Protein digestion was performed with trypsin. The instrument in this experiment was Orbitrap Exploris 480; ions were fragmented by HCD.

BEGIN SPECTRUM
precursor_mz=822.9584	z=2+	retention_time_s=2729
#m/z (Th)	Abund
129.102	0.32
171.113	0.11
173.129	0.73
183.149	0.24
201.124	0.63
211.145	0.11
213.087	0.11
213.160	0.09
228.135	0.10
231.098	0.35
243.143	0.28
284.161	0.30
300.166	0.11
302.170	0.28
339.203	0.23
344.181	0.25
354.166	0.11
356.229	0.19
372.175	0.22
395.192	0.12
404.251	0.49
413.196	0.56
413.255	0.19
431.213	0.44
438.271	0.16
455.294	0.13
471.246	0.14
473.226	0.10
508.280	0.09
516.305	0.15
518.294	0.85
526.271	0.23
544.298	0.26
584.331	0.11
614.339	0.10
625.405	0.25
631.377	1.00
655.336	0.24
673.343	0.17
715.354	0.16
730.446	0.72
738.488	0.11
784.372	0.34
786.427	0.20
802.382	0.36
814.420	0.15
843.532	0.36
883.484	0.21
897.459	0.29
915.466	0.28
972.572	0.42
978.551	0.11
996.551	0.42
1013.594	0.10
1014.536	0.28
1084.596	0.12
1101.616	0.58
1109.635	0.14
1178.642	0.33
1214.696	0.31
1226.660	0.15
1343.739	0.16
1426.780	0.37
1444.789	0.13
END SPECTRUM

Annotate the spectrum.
[(404.251, "y(4)"), (518.294, "y(5) +N"), (631.377, "y(6) +I"), (730.446, "y(7) +V"), (843.532, "y(8) +L"), (972.572, "y(9) +E"), (1101.616, "y(10) +E"), (1214.696, "y(11) +L"), (1343.739, "y(12) +E"), (1444.789, "y(13) +T"), (201.124, "b(2) +SL"), (302.170, "b(3) +T"), (431.213, "b(4) +E"), (544.298, "b(5) +L"), (673.343, "b(6) +E"), (802.382, "b(7) +E"), (915.466, "b(8) +L"), (1014.536, "b(9) +V"), (1426.780, "b(13)"), (1084.596, "y(10)-NH3"), (284.161, "b(3)-H2O"), (655.336, "b(6)-H2O"), (784.372, "b(7)-H2O"), (897.459, "b(8)-H2O"), (173.129, "a(2)"), (516.305, "a(5)"), (171.113, "int GL"), (213.087, "int TE-H2O"), (213.160, "int LV"), (228.135, "int IN"), (231.098, "int TE"), (243.143, "int NK"), (300.166, "int NKG"), (344.181, "int LTE"), (354.166, "int ELE-H2O"), (356.229, "int INK"), (372.175, "int ELE"), (471.246, "int EELV"), (473.226, "int TELE")]

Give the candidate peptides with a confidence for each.
1) SLTELEELVINKGLS | very high, 99%

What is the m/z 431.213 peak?
The peak at m/z 431.213 is b(4): the first 4 residues (SLTE), charge 1+.

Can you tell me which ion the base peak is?
m/z 631.377 = y(6); the last 6 residues (INKGLS), charge 1+.